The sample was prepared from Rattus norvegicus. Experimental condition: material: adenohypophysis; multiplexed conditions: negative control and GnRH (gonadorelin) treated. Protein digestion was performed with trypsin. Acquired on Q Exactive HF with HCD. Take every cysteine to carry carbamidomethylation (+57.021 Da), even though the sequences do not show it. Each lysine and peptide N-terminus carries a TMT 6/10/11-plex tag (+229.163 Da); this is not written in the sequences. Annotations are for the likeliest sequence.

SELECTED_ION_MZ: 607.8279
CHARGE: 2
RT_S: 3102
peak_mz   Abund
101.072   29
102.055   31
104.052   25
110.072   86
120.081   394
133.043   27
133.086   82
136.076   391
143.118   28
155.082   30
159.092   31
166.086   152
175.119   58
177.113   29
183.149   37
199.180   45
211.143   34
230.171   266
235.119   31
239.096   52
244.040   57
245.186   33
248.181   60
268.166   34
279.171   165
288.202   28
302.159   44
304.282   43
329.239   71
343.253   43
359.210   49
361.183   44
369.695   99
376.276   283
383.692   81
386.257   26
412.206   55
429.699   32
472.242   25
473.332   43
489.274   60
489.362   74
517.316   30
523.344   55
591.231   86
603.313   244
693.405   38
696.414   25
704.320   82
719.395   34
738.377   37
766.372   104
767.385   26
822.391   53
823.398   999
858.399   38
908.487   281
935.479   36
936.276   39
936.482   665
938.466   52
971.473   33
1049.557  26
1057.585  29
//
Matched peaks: {"166.086": "y1", "279.171": "y2", "329.239": "b1", "489.274": "b2", "603.313": "b3", "766.372": "b4", "823.398": "b5", "936.482": "b6", "1049.557": "b7", "738.377": "a4", "908.487": "a6", "120.081": "imm. F", "133.043": "imm. C(cam)", "136.076": "imm. Y", "230.171": "cleaved tag"}
Likeliest peptide: VCNYGLIF [99%]
Modifications: only the fixed ones | Elemental formula: C54[13C]4H88N11[15N]O14S | Mass error: +3.6 ppm | Share of listed intensity explained: 61% | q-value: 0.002 | Organism: Rattus norvegicus | Observed mass: 1213.641 Da | Residues whose order the peaks leave open: none